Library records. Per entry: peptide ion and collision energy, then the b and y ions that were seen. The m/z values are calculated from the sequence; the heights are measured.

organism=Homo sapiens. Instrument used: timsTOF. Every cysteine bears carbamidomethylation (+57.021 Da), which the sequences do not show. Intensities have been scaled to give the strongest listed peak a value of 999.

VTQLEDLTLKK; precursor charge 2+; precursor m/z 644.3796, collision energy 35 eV
275.208 ... 807 (y2) / 329.182 ... 560 (b3) / 388.292 ... 494 (y3) / 442.266 ... 565 (b4)
489.340 ... 560 (y4) / 571.309 ... 269 (b5) / 602.424 ... 379 (y5) / 717.451 ... 593 (y6)
799.420 ... 176 (b7) / 846.493 ... 467 (y7) / 959.577 ... 999 (y8) / 1087.636 ... 313 (y9)

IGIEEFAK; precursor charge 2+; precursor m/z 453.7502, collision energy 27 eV
218.150 ... 124 (y2) / 365.218 ... 149 (y3) / 413.239 ... 146 (b4) / 494.261 ... 39 (y4)
623.304 ... 295 (y5) / 736.388 ... 260 (y6) / 760.388 ... 97 (b7) / 793.409 ... 999 (y7)

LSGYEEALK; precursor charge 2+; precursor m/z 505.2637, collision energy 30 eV
258.145 ... 88 (b3) / 331.234 ... 186 (y3) / 460.277 ... 131 (y4) / 589.319 ... 208 (y5)
750.330 ... 125 (b7) / 752.383 ... 314 (y6) / 809.404 ... 505 (y7) / 863.415 ... 191 (b8)
896.436 ... 999 (y8)

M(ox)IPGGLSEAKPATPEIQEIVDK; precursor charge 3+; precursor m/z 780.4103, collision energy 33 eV
261.127 ... 286 (b2) / 262.140 ... 254 (y2) / 358.180 ... 236 (b3) / 361.208 ... 106 (y3)
415.201 ... 240 (b4) / 474.292 ... 565 (y4) / 487.264 ... 219 (y8 2+) / 500.760 ... 191 (b10 2+)
535.790 ... 378 (y9 2+) / 586.314 ... 304 (y10 2+) / 670.359 ... 399 (y12 2+) / 731.393 ... 311 (y6)
769.925 ... 339 (y14 2+) / 801.381 ... 152 (b8) / 834.446 ... 353 (y15 2+) / 844.477 ... 212 (y7)
877.962 ... 473 (y16 2+) / 963.015 ... 420 (y18 2+) / 991.526 ... 191 (y19 2+) / 1040.052 ... 999 (y20 2+)
1070.573 ... 346 (y9) / 1096.594 ... 279 (y21 2+) / 1168.603 ... 117 (b12) / 1269.651 ... 155 (b13)
1339.710 ... 148 (y12)

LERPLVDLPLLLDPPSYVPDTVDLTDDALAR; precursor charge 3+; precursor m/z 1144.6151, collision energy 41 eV
399.235 ... 599 (b3) / 545.304 ... 999 (y5) / 573.848 ... 621 (b10 2+) / 630.390 ... 571 (b11 2+)
744.445 ... 599 (b13 2+) / 761.379 ... 250 (y7) / 823.467 ... 578 (b7) / 874.463 ... 385 (y8)
936.551 ... 257 (b8) / 966.546 ... 407 (b17 2+) / 972.981 ... 699 (y18 2+) / 1016.080 ... 814 (b18 2+)
1030.495 ... 521 (y19 2+) / 1172.644 ... 414 (b21 2+) / 1304.633 ... 378 (y12) / 1401.686 ... 378 (y13)
1501.784 ... 185 (b27 2+) / 1663.817 ... 214 (y15)

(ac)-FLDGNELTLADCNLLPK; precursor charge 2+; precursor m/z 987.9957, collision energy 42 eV
244.166 ... 999 (y2) / 357.250 ... 914 (y3) / 418.197 ... 658 (b3) / 470.334 ... 359 (y4)
475.219 ... 495 (b4) / 584.377 ... 649 (y5) / 589.262 ... 529 (b5) / 718.304 ... 802 (b6)
744.407 ... 452 (y6) / 831.388 ... 478 (b7) / 859.434 ... 427 (y7) / 930.471 ... 606 (y8)
932.436 ... 751 (b8) / 1043.555 ... 299 (y9) / 1116.557 ... 256 (b10) / 1144.603 ... 307 (y10)
1231.584 ... 213 (b11) / 1257.687 ... 563 (y11) / 1618.742 ... 580 (b14) / 1672.821 ... 316 (y15)

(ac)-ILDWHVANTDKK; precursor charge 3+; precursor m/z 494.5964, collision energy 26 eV
275.208 ... 823 (y2) / 354.179 ... 654 (b5 2+) / 491.282 ... 879 (y4) / 549.788 ... 703 (y9 2+)
607.302 ... 711 (y10 2+) / 663.844 ... 563 (y11 2+) / 676.362 ... 999 (y6) / 707.351 ... 295 (b5)
775.431 ... 352 (y7) / 912.490 ... 500 (y8)

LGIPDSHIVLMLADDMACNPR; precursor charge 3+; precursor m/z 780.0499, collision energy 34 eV
272.172 ... 236 (y2) / 284.197 ... 414 (b3) / 374.665 ... 585 (y6 2+) / 386.215 ... 810 (y3)
466.764 ... 579 (b9 2+) / 523.306 ... 165 (b10 2+) / 525.211 ... 367 (y9 2+) / 546.245 ... 940 (y4)
581.753 ... 420 (y10 2+) / 588.826 ... 958 (b11 2+) / 617.282 ... 893 (y5) / 645.368 ... 544 (b12 2+)
647.273 ... 709 (y11 2+) / 680.886 ... 337 (b13 2+) / 720.367 ... 225 (b7) / 738.400 ... 290 (b14 2+)
748.323 ... 538 (y6) / 795.913 ... 656 (b15 2+) / 833.452 ... 254 (b8) / 863.350 ... 171 (y7)
921.937 ... 615 (y16 2+) / 932.520 ... 378 (b9) / 976.968 ... 378 (b18 2+) / 978.377 ... 999 (y8)
1027.976 ... 567 (y18 2+) / 1045.604 ... 438 (b10) / 1049.414 ... 615 (y9) / 1082.515 ... 455 (b20 2+)
1162.498 ... 284 (y10) / 1176.645 ... 319 (b11) / 1289.729 ... 449 (b12) / 1360.766 ... 313 (b13)
1406.623 ... 254 (y12) / 1590.820 ... 278 (b15) / 1618.775 ... 319 (y14)

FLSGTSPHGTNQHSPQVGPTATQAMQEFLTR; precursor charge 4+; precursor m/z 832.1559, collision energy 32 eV
261.160 ... 339 (b2) / 389.251 ... 811 (y3) / 397.214 ... 520 (y6 2+) / 536.319 ... 442 (y4)
612.806 ... 254 (y10 2+) / 665.362 ... 618 (y5) / 775.885 ... 908 (y14 2+) / 793.420 ... 527 (y6)
825.419 ... 490 (y15 2+) / 838.892 ... 339 (b16 2+) / 888.427 ... 490 (b17 2+) / 916.937 ... 442 (b18 2+)
924.461 ... 236 (y7) / 937.975 ... 466 (y17 2+) / 995.498 ... 375 (y8) / 1015.988 ... 236 (b20 2+)
1051.506 ... 999 (b21 2+) / 1099.517 ... 569 (b11) / 1102.030 ... 696 (b22 2+) / 1123.556 ... 200 (y9)
1166.059 ... 375 (b23 2+) / 1201.578 ... 527 (b24 2+) / 1224.604 ... 563 (y10) / 1331.127 ... 478 (b26 2+)
1396.689 ... 327 (y12)

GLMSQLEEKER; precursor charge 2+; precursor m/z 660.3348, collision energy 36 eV
389.185 ... 912 (b4) / 432.257 ... 999 (y3) / 517.244 ... 608 (b5) / 561.299 ... 630 (y4)
690.342 ... 543 (y5) / 759.371 ... 739 (b7) / 803.426 ... 749 (y6) / 931.484 ... 803 (y7)
1018.516 ... 543 (y8) / 1149.557 ... 771 (y9)